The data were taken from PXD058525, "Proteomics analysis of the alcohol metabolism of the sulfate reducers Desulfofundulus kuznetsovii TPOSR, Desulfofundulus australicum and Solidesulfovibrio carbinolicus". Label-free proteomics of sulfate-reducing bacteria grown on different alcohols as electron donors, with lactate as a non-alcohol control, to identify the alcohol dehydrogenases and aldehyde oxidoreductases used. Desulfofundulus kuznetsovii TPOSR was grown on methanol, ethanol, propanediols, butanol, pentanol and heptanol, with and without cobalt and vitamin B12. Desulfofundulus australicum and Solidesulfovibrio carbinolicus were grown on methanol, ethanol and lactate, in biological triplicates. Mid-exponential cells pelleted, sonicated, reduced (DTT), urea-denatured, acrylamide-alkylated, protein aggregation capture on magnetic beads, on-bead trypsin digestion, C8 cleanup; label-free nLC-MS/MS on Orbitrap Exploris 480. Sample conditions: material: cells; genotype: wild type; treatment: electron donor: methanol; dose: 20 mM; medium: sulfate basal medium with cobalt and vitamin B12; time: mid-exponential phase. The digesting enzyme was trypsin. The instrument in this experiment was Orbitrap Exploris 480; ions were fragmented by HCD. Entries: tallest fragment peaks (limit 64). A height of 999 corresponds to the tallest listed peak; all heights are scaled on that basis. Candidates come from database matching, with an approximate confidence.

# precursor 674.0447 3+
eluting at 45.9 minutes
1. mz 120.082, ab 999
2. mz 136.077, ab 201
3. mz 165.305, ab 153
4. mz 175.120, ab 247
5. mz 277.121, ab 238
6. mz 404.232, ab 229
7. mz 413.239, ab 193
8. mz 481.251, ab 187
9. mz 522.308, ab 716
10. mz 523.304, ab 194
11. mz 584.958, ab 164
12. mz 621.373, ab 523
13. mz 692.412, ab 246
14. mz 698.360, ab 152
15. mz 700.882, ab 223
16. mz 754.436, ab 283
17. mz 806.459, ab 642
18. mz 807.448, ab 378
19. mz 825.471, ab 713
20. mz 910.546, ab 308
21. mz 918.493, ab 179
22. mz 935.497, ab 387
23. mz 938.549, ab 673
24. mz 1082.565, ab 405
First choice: GARPTLGTALFENAVAYLR
Posterior probability: 99%
Lower-ranked matches: nothing close
Mods: none
Chemical formula: C91H146N26O26
Mass error: +10.9 ppm
Intensity explained: 84%
From protein: Phosphoribosylformylglycinamidine synthase (C3Y92_11965, A0A4P6HRH7)
Location: 249-267
Neutral mass: 2019.112 Da
Order not shown by the fragments: G1-T8, A16-L18
Fragment matches: 120.082 -> imm F, 522.308 -> y(4), 825.471 -> b(9), 938.549 -> b(10), 806.459 -> y(7), 621.373 -> y(5), 1082.565 -> y(9), 935.497 -> y(8), 807.448 -> b(9)-H2O, 754.436 -> b(8), 175.120 -> y(1), 692.412 -> y(6), 277.121 -> int. FE, 404.232 -> b(9)-H2O 2+, 136.077 -> imm Y, 413.239 -> b(9) 2+, 918.493 -> y(8)-NH3